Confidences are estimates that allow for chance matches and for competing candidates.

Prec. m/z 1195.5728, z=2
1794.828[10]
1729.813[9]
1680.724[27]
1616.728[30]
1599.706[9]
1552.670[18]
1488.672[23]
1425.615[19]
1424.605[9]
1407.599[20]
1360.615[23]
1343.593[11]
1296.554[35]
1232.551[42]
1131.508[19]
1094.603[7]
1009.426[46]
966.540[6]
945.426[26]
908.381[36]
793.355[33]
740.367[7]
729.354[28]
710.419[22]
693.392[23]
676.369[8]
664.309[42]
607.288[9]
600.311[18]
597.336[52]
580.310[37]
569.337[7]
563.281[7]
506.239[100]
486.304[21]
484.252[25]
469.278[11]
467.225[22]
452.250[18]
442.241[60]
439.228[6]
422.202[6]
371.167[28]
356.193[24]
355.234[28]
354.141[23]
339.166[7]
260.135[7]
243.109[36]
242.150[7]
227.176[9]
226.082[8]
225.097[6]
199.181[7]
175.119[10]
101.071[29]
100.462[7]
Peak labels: 506.24 y4, 442.24 y4-64, 597.34 b5, 1009.43 y9, 664.31 y6, 1232.55 y11-64, 580.31 b5-17, 243.11 internal QN, 908.38 y8, 1296.55 y11, 793.36 y7, 1616.73 y14-64, 101.07 imm. Q, 371.17 internal QNQ, 729.35 y7-64, 355.23 b3, 1680.72 y14, 945.43 y9-64, 484.25 internal LQNQ, 356.19 internal LQN, 1360.62 y12-64, 1488.67 y13-64, 693.39 b6-17, 710.42 b6, 1131.51 y10-64, 600.31 y6-64, 452.25 b4-17, 1552.67 y13, 469.28 b4, 175.12 y1, 1424.61 y12, 227.18 b2, 1729.81 y15-64, 607.29 y5, 199.18 a2, 569.34 a5, 1094.60 b9, 242.15 internal LQ, 966.54 b8
Sequences that fit:
* LLQNQIQQQTWTDEGTPSM(+15.99)R [very high]
PTMs: oxidation on M19 | Backbone bonds with an ion: 15 of 19 | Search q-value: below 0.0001 | Precursor neutral mass: 2389.131 Da | Residues the ladder does not order: T10-W11, P17-M19

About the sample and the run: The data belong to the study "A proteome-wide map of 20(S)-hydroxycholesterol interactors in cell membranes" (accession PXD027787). This one is from Mus musculus. Protein digestion was performed with trypsin. Spectra were acquired by HCD fragmentation.